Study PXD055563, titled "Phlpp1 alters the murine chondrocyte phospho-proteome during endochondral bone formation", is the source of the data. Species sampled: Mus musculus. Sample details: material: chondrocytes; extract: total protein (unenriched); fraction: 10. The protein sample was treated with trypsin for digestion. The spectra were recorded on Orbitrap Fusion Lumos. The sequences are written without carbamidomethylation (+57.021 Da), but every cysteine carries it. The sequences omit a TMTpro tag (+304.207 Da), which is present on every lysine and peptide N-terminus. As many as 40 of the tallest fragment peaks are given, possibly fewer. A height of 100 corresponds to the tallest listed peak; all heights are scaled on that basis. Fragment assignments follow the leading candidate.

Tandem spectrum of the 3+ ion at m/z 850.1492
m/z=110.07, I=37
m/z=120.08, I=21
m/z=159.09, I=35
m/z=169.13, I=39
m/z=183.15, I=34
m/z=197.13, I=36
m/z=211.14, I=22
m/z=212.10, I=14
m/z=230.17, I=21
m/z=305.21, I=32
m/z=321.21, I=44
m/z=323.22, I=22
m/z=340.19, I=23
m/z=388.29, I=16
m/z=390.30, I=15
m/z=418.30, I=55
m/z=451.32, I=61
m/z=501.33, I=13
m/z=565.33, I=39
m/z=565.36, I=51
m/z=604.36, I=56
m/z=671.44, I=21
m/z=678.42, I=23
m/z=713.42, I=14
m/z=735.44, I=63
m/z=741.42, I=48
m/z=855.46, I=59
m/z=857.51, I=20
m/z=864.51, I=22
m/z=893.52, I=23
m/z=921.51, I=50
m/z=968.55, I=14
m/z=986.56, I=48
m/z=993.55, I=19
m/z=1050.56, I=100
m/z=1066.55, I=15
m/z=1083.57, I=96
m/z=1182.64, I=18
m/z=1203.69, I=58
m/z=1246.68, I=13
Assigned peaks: 451.32 [y1], 565.36 [y2], 864.51 [y5], 993.55 [y6], 1203.69 [y8], 418.30 [b1], 565.33 [b2], 678.42 [b3], 735.44 [b4], 921.51 [b5], 1050.56 [b6], 1246.68 [b8], 501.33 [b2-CH4SO], 671.44 [b4-CH4SO], 857.51 [b5-CH4SO], 986.56 [b6-CH4SO], 390.30 [a1], 893.52 [a5], 169.13 [int. PV-CO], 183.15 [int. PL-CO], 197.13 [int. PV], 211.14 [int. PL], 340.19 [int. PLE], 159.09 [immonium W], 305.21 [intact tag]
Best hit: LM[Oxidation]LGWEPVVPLEEGLNK
Match confidence: 0.99
Mods: oxidation on M2
Monoisotopic mass: 2547.4268 Da
Precursor error: -0.4 ppm
Share of listed intensity explained: 65%
Bond coverage: 12 of 16
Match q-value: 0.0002
Species: Mus musculus
Precursor neutral mass: 2547.426 Da
Order not fixed by the main ion series: P7-V8, P10-L11, E13-L15